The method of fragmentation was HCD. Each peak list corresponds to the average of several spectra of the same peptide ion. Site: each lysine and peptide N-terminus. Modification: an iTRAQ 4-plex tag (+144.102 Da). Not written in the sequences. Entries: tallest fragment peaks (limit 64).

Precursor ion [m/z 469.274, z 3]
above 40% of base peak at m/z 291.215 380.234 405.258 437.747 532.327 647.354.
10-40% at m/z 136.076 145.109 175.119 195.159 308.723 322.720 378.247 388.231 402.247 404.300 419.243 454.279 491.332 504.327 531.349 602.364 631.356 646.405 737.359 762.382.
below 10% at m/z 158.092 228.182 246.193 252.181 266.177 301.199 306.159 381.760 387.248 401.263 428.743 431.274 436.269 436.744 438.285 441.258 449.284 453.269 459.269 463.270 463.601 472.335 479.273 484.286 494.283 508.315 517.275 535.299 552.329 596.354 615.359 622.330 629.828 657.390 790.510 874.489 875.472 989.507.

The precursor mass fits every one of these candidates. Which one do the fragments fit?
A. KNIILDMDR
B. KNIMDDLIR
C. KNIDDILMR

KNIDDILMR, option C.

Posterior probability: 0.99
Interpreted peaks:
* 175.119 = y1
* 306.159 = y2
* 419.243 = y3
* 532.327 = y4
* 647.354 = y5
* 762.382 = y6
* 875.472 = y7
* 989.507 = y8
* 531.349 = b2
* 266.177 = b2++
* 322.720 = b3++
* 380.234 = b4++
* 874.489 = b5
* 437.747 = b5++
* 158.092 = y1-NH3
* 428.743 = b5-H2O++
* 463.270 = parent-H2O+++
* 463.601 = parent-NH3+++
* 145.109 = tag ion